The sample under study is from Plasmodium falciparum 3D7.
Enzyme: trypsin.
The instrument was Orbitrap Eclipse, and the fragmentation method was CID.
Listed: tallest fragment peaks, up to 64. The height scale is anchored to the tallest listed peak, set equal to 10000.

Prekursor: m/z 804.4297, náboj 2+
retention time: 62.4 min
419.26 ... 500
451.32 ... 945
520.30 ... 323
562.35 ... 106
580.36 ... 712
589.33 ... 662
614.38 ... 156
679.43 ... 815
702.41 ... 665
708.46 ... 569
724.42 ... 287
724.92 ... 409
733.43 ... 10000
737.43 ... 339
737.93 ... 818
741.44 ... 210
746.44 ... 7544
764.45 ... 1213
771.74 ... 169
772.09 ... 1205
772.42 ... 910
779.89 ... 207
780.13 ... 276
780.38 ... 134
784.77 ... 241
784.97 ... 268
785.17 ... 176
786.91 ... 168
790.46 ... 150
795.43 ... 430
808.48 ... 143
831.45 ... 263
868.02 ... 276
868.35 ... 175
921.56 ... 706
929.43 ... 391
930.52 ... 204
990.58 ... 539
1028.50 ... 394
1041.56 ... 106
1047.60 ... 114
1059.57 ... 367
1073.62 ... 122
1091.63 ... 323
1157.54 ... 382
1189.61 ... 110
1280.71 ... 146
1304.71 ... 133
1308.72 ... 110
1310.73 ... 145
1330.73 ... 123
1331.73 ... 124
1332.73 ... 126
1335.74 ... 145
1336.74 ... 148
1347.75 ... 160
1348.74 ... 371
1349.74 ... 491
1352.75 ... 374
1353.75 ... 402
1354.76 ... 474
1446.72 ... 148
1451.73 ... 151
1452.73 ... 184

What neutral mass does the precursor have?
1606.845 Da. Working: subtract the proton mass 1.00728 from the m/z, then multiply by 2.

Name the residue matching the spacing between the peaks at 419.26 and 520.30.
The peaks are 101.04 apart, matching threonine (T) with residue mass 101.05.

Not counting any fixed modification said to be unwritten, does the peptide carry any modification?
Yes (a TMTpro tag on the N-terminus, phosphorylation on S3 and a TMTpro tag on K8).

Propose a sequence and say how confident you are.
1) (+304.21)-NTS(+79.97)IEVEK(+304.21): near certain

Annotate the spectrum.
419.26: b(1), 451.32: y(1), 520.30: b(2), 562.35: y(2)-H2O, 580.36: y(2), 589.33: b(3)-H3PO4, 679.43: y(3), 702.41: b(4)-H3PO4, 790.46: y(4)-H2O, 795.43: prec-H2O++, 808.48: y(4), 831.45: b(5)-H3PO4, 921.56: y(5), 929.43: b(5), 930.52: b(6)-H3PO4, 990.58: y(6)-H3PO4, 1028.50: b(6), 1059.57: b(7)-H3PO4, 1091.63: y(7)-H3PO4, 1157.54: b(7), 1189.61: y(7)

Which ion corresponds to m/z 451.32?
The ion at m/z 451.32 is y(1), corresponding to the last residue (K), charge 1+.

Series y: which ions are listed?
y1, y2, y3, y4, y5 and y7.

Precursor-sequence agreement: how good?
A theoretical m/z of 804.4305 puts the error at -1.0 ppm.

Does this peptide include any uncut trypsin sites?
No.